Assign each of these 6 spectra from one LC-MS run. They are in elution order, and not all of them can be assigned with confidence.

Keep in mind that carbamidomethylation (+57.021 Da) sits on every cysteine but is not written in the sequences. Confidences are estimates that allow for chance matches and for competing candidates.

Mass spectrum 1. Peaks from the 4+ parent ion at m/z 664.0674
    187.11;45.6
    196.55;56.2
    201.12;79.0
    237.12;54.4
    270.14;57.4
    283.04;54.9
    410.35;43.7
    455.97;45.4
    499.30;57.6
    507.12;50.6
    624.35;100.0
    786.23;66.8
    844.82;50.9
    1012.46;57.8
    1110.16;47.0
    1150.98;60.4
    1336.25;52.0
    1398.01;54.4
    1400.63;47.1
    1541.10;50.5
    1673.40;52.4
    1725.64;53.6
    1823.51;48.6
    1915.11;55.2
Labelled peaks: b2 201.12, b3-H2O 270.14, y6 624.35, y9 1012.46, y13 1400.63
Peptide candidates:
- SLSVGSVWVNSHSVSDPCMPVSGHK: uncertain, 60%

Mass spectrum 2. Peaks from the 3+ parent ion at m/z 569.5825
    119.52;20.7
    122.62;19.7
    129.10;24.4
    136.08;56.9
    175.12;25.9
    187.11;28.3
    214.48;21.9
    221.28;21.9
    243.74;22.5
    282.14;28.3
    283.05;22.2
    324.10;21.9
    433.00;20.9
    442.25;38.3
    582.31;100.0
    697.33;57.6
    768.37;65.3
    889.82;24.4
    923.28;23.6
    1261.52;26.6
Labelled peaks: imm(Y) 136.08, y1 175.12, b2 324.10, y4 582.31, y5 697.33, y6 768.37
Peptide candidates:
- YCPTTCGVADYMLR: probable, 90%
Mass error: -0.3 ppm | Protein: Fibrinogen gamma chain (FGG, A0A671YIN0) | Residues the ladder does not order: Y1-C2, P3-V8, Y11-L13

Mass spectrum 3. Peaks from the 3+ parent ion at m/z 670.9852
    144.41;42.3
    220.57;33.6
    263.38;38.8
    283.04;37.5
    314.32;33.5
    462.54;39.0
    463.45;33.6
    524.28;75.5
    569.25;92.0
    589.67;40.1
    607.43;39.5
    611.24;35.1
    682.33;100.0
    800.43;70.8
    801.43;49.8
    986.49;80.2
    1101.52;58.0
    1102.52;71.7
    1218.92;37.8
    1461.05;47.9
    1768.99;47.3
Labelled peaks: y4 524.28, b5 569.25, b6 682.33, y6 800.43, y8 986.49, y9 1101.52, y9 isotope 1102.52
Peptide candidates:
- IHGTCIPMDGEYLTFTR: probable, 90%
Mass error: -0.1 ppm | Protein: Aldehyde dehydrogenase 1 family, member A2 (ALDH1A2, A0A671YRP8) | Residues the ladder does not order: I1-C5, P7-M8, G10-E11, Y12-L13, T14-R17

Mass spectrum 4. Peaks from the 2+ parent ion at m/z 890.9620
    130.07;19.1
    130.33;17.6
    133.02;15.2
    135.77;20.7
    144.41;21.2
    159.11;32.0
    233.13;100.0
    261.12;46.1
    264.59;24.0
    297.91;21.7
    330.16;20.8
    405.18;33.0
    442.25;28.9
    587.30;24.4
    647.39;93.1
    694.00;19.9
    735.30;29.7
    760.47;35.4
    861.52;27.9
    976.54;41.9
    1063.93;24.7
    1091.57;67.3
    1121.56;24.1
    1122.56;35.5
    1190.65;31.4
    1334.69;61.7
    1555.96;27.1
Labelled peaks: a2 159.11, internal PY-CO 233.13, internal PY 261.12, internal DTL 330.16, internal PYGS 405.18, y10-NH3(2+) 587.30, y5 647.39, y6 760.47, y7 861.52, y8 976.54, y9 1091.57, y10 1190.65, y12 1334.69
Peptide candidates:
- SVPYGSVDDTLPYLVR: probable, 90%
Mass error: +2.9 ppm | Protein: Proline dehydrogenase (PRODH2, A0A671YGP0) | Residues the ladder does not order: S1-Y4, G5-S6, P12-R16

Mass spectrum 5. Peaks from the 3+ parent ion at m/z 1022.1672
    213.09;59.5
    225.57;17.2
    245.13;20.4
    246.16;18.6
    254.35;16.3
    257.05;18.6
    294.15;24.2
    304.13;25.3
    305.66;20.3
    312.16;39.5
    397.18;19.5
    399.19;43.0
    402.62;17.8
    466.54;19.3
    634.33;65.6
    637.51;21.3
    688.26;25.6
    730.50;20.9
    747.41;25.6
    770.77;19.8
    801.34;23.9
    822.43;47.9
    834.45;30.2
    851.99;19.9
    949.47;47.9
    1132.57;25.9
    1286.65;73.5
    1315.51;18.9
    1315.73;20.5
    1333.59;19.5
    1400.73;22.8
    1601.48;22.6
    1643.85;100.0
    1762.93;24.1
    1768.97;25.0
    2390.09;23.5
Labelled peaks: b2 213.09, internal PF 245.13, b3-H2O 294.15, b3 312.16, b4 399.19, y5 634.33, b6 688.26, y6 747.41, b7 801.34, y14(2+) 822.43, y7 834.45, y8 949.47, y19(2+) 1132.57, y11 1286.65, y14 1643.85
Peptide candidates:
- DPVSECLWYTGLPFISHLDSLPNFTR: probable, 90%
Mass error: -0.1 ppm | Protein: G1 to S phase transition 1 (GSPT1, A0A671V0W5) | Residues the ladder does not order: D1-P2, E5-C6, W8-L12, P13-I15, S16-L18, P22-R26

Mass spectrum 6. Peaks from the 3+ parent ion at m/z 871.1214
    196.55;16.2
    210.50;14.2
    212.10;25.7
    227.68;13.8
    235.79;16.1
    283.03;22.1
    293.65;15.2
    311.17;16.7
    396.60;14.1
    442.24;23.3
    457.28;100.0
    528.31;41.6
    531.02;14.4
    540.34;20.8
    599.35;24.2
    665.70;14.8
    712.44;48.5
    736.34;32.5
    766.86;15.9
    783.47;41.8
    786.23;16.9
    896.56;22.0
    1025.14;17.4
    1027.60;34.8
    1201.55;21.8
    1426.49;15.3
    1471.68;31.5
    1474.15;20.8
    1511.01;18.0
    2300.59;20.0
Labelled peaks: internal PN 212.10, internal PNV 311.17, y4 457.28, y5 528.31, b5 540.34, y6 599.35, y7 712.44, y8 783.47, y9 896.56, y10 1027.60, b11 1201.55, b14 1471.68
Peptide candidates:
- LLVDVDCGVDDAQAIMLALAAPNVK: probable, 90%
Mass error: +1.0 ppm | Protein: Si:dkey-4e7.3 (si:dkey-4e7.3, A0A671XPV5) | Residues the ladder does not order: L1-V5, D6-D11, A12-A14, P22-K25

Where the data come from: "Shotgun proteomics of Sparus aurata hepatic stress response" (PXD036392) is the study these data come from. Taxon: Sparus aurata. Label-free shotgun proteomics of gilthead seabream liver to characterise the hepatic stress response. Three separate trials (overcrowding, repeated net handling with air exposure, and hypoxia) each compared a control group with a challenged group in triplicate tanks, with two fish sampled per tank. Experimental condition: material: liver; trial: net handling; time: 45 days. Cleaved with trypsin. What were the spectra measured on? Q Exactive.